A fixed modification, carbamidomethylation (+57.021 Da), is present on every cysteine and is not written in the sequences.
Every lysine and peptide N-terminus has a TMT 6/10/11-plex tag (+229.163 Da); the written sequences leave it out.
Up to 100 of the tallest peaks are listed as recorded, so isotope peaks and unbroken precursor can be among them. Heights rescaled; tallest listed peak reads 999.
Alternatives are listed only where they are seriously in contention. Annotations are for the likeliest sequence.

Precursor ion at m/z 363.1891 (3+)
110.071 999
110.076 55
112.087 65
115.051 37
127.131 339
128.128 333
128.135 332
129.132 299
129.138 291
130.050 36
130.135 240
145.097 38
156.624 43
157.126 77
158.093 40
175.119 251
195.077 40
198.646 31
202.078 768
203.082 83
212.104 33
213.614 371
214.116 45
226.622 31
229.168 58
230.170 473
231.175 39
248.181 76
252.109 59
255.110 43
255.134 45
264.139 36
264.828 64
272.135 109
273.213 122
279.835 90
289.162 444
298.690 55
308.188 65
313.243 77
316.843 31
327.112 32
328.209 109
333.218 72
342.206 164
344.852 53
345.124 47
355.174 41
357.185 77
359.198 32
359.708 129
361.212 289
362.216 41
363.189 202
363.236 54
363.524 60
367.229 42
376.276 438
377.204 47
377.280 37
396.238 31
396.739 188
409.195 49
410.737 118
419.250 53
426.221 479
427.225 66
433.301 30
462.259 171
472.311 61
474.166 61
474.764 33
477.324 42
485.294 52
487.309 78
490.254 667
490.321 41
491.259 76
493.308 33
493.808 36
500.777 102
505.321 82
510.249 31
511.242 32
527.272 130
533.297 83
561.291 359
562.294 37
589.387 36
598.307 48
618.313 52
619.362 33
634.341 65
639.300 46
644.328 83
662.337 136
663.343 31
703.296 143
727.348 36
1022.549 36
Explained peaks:
y_1 175.119
y_2 289.162
y_3 426.221
y_3^2 213.614
y_4 527.272
y_4^2 264.139
y_5 598.307
y_6 727.348
b_1 361.212
b_2 490.254
b_3 561.291
b_4 662.337
y_1-NH3 158.093
y_2-NH3 272.135
y_3-NH3 409.195
y_4-H2O^2 255.134
y_6-H2O^2 355.174
b_4-H2O 644.328
a_1 333.218
a_2 462.259
a_3 533.297
a_4 634.341
prec-H2O^3 357.185
prec^3 363.189
int. HN 252.109
immonium H 110.071
immonium R-NH3 112.087
whole tag 230.170
reporter ion 127.131
reporter ion 128.128
reporter ion 128.135
reporter ion 129.132
reporter ion 129.138
reporter ion 130.135
y_3^2+i 214.116
whole tag+i 231.175
b_1+i 362.216
prec^3+i 363.524
y_3+i 427.225
b_2+i 491.259
b_3+i 562.294
b_4+i 663.343
Peptide: MEATHNR
Confidence in the match: 99%
Not ruled out: none
Modifications: only the fixed ones
Molecular formula: C41[13C]4H75N14[15N]O14S
Calculated mass: 1086.5443 Da
Explained intensity: 64%
Source protein: Nitronate monooxygenase (EU348_16515, A0A411DU54)
Protein positions: 1-7
Precursor neutral mass: 1086.545 Da

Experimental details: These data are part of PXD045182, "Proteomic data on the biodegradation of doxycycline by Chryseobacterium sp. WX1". In terms of species, the sample is from Chryseobacterium sp. P567. The sample was digested using trypsin. Instrument: Orbitrap Exploris 480, HCD.